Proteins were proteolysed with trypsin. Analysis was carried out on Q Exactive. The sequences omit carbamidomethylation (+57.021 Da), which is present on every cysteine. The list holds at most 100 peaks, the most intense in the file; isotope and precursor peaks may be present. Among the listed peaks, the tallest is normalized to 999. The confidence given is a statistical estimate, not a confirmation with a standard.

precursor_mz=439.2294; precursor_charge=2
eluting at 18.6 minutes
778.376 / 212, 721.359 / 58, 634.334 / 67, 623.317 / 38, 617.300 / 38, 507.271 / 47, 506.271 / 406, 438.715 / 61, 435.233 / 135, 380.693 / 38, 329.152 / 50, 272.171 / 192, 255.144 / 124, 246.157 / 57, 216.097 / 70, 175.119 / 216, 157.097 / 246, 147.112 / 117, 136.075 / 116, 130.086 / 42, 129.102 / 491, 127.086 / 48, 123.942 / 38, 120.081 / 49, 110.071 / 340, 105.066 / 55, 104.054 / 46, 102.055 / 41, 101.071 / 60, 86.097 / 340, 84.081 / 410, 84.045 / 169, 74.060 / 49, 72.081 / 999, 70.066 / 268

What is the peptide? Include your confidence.
VGSQAYPR
Probability: 99%

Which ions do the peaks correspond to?
72.081 -> imm. V; 129.102 -> a2; 506.271 -> y4; 70.066 -> imm. P; 157.097 -> b2; 175.119 -> y1; 778.376 -> y7; 272.171 -> y2; 84.045 -> imm. Q-NH3; 435.233 -> y3; 255.144 -> y2-NH3; 136.075 -> imm. Y; 216.097 -> SQ internal; 634.334 -> y5; 101.071 -> imm. Q; 721.359 -> y6; 507.271 -> y4 isotope; 617.300 -> y5-NH3; 380.693 -> y7-H2O++

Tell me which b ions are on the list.
b2.